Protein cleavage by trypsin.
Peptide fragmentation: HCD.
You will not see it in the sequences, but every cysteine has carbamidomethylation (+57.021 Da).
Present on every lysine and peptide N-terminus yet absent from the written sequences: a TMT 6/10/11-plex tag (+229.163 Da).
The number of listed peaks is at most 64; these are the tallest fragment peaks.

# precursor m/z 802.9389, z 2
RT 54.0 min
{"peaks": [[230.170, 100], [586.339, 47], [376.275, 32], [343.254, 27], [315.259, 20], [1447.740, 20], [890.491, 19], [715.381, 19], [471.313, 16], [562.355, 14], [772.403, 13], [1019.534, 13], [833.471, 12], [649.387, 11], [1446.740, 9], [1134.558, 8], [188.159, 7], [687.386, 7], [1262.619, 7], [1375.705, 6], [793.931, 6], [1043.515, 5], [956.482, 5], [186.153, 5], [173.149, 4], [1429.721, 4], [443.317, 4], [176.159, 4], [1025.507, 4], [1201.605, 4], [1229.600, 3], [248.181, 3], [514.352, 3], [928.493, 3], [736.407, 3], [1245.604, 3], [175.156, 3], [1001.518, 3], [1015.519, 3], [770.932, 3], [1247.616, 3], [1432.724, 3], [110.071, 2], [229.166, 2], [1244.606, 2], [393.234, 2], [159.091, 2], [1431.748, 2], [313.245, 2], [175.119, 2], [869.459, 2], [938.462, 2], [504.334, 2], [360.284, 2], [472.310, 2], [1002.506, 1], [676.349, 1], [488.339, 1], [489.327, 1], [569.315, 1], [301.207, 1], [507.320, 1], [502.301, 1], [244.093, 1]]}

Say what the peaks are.
376.275 y1 +K | 562.355 y2 +W | 649.387 y3 +S | 833.471 y5 +PS | 890.491 y6 +G | 1019.534 y7 +E | 1134.558 y8 +D | 1262.619 y9 +Q | 343.254 b1 +L | 471.313 b2 +Q | 586.339 b3 +D | 715.381 b4 +E | 772.403 b5 +G | 869.459 b6 +P | 956.482 b7 +S | 1043.515 b8 +S | 1229.600 b9 +W | 1001.518 y7-H2O | 1002.506 y7-NH3 | 1244.606 y9-H2O | 1245.604 y9-NH3 | 569.315 b3-NH3 | 1025.507 b8-H2O | 315.259 a1 | 443.317 a2 | 687.386 a4 | 928.493 a7 | 1015.519 a8 | 1201.605 a9 | 793.931 prec-H2O++ | 244.093 int QD | 159.091 imm(W) | 230.170 cleaved tag

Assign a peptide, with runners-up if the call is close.
LQDEGPSSWK
Probability correct: 0.99